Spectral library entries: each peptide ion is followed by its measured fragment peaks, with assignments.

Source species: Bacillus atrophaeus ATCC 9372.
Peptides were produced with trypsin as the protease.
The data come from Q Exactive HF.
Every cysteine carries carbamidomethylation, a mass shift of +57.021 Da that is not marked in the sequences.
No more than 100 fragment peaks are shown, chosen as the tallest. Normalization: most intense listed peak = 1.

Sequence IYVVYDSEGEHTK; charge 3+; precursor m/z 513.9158
  107.050/0.02
  110.071/0.08 (immonium H)
  112.087/0.02
  119.049/0.03
  120.081/0.03
  129.102/0.09 (y1-H2O)
  130.086/0.05 (y1-NH3)
  136.075/1.00 (immonium Y)
  147.112/0.06 (y1)
  155.081/0.07
  166.086/0.03
  171.076/0.02
  171.149/0.40 (int(VV-CO))
  173.091/0.03
  175.118/0.06
  183.075/0.04
  185.102/0.03
  189.086/0.05 (int(SE-CO))
  193.096/0.02
  199.144/0.16 (int(VV))
  217.081/0.05 (int(SE))
  218.149/0.03
  235.144/0.39 (int(YV-CO))
  239.113/0.04 (int(HT))
  240.132/0.02
  248.159/0.05 (y2)
  249.159/0.59 (a2)
  251.101/0.03 (int(YD-CO))
  263.138/0.24 (int(YV))
  277.154/0.27 (b2)
  279.096/0.05 (int(YD))
  338.526/0.02
  362.206/0.04 (int(YVV))
  366.127/0.02 (int(YDS))
  367.207/0.05 (y3-H2O)
  376.220/0.07 (b3)
  378.165/0.03 (int(VYD))
  385.219/0.11 (y3)
  394.179/0.02 (y7^2)
  421.918/0.02
  425.176/0.03 (int(GEHT))
  435.221/0.03
  451.690/0.02 (y8^2)
  454.698/0.02
  455.200/0.03
  475.287/0.02 (b4)
  481.217/0.03
  490.881/0.02
  511.801/0.02
  524.218/0.05 (y9-H2O^2)
  533.226/0.11 (y9^2)
  539.635/0.02
  553.268/0.03 (y5-H2O)
  553.357/0.02
  567.315/0.03
  571.282/0.18 (y5)
  575.823/0.03
  582.761/0.07 (y10^2)
  582.982/0.03
  583.254/0.02
  584.795/0.02
  620.307/0.02
  632.382/0.04
  632.874/0.04
  641.249/0.03
  651.299/0.02
  655.229/0.04
  674.324/0.02
  675.827/0.02
  682.314/0.04 (y6-H2O)
  688.910/0.02
  700.320/0.07 (y6)
  732.386/0.03
  769.345/0.05 (y7-H2O)
  787.355/0.22 (y7)
  818.287/0.03
  837.495/0.02
  869.445/0.02
  882.503/0.03
  884.363/0.07 (y8-H2O)
  902.382/0.32 (y8)
  919.339/0.03
  1029.410/0.02
  1047.440/0.12 (y9-H2O)
  1048.429/0.06 (y9-NH3)
  1065.445/0.47 (y9)
  1067.438/0.06
  1146.494/0.03 (y10-H2O)
  1164.518/0.15 (y10)
  1165.498/0.07
Assignment confidence: 0.99

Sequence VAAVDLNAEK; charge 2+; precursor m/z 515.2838
  72.081/1.00 (immonium V)
  84.081/0.30 (immonium K-NH3)
  85.460/0.04
  86.097/0.42 (immonium L/I)
  110.071/0.06
  111.737/0.06
  120.081/0.27
  129.102/0.36 (y1-H2O)
  130.086/0.15 (y1-NH3)
  136.076/0.06
  143.118/0.72 (a2)
  147.113/0.22 (y1)
  164.589/0.05
  171.113/0.62 (b2)
  173.130/0.06
  173.149/0.05
  175.118/0.15
  183.150/0.41
  185.163/0.05
  197.128/0.07
  206.766/0.06
  211.144/0.07
  228.048/0.06
  242.149/0.21 (b3)
  286.141/0.07 (int(AVD))
  294.181/0.14
  326.171/0.06
  374.237/0.06
  379.642/0.06
  443.177/0.06
  461.236/0.08 (y4)
  473.868/0.07
  574.318/0.14 (y5)
  586.392/0.05
  689.347/0.28 (y6)
  690.341/0.12
  788.412/0.18 (y7)
  818.419/0.19
  819.433/0.06
  859.454/0.32 (y8)
  930.490/0.15 (y9)
  931.508/0.10
Assignment confidence: 0.99

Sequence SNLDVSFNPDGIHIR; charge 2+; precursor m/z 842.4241
  120.081/0.09 (immonium F)
  129.102/0.22
  136.075/0.08
  157.060/0.04
  175.118/0.15 (y1)
  185.055/0.06 (b2-NH3)
  187.107/0.04 (int(VS))
  202.082/0.67 (b2)
  226.117/0.04
  228.133/0.05 (int(NL))
  229.117/0.04 (int(LD))
  239.874/0.03
  256.125/0.03
  270.144/0.11
  288.203/0.08 (y2)
  294.386/0.04
  315.166/0.13 (b3)
  343.161/0.04 (int(NLD))
  398.167/0.05
  412.183/0.05 (b4-H2O)
  413.167/0.15 (b4-NH3)
  416.172/0.04
  425.261/0.25 (y3)
  430.191/0.42 (b4)
  478.279/0.04
  484.239/0.05
  501.266/0.10 (a5)
  512.236/0.04 (b5-NH3)
  529.263/0.10 (b5)
  538.339/0.04 (y4)
  578.301/0.05 (y10^2)
  595.366/0.56 (y5)
  616.288/0.07 (b6)
  735.842/0.06
  807.444/1.00 (y7)
  827.469/0.51
  829.461/0.05
  833.384/0.06
  833.904/0.05 (p-NH3^2)
  854.442/0.04
  862.437/0.06
  882.456/0.04
  903.491/0.05
  904.466/0.07 (y8-NH3)
  918.991/0.05
  921.488/0.46 (y8)
  955.557/0.08
  982.489/0.05
  1003.505/0.05
  1068.556/0.47 (y9)
  1138.550/0.08 (y10-NH3)
  1155.586/0.98 (y10)
  1209.631/0.06
  1254.659/0.26 (y11)
  1255.644/0.12
  1369.682/0.25 (y12)
  1406.673/0.04
Assignment confidence: 0.99

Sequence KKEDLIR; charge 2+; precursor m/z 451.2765
  74.454/0.07
  84.081/1.00 (immonium K-NH3)
  90.242/0.09
  96.117/0.07
  98.984/0.13
  129.102/0.57
  175.118/0.11 (y1)
  357.873/0.15
  442.763/0.23 (p-NH3^2)
  516.309/0.08 (y4)
  624.917/0.08
  645.355/0.30 (y5)
  773.450/0.16 (y6)
Assignment confidence: 0.99

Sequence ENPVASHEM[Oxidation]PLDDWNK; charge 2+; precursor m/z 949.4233
  159.091/0.45 (immonium W)
  169.133/0.40
  226.081/0.39 (b2-H2O)
  244.092/0.61 (b2)
  261.156/0.67 (y2)
  281.544/0.31
  340.378/0.33
  341.142/0.49 (b3)
  345.107/0.38
  362.482/0.33
  412.217/0.36
  447.229/0.62 (y3)
  536.723/0.45
  562.264/0.42 (y4)
  644.941/0.37
  677.280/0.36 (y5)
  737.083/0.32
  795.880/0.91 (y14-CH4SO^2)
  827.872/0.71 (y14^2)
  828.382/0.79
  864.388/0.39 (b8)
  887.420/0.93 (y7)
  908.407/0.52
  908.911/0.74
  917.416/0.75 (p-CH4SO^2)
  917.923/1.00 (p-CH4SO^2 isotope)
  940.911/0.61 (p-NH3^2)
  1387.599/0.76 (y11)
  1394.600/0.65
  1395.577/0.45
Assignment confidence: 0.99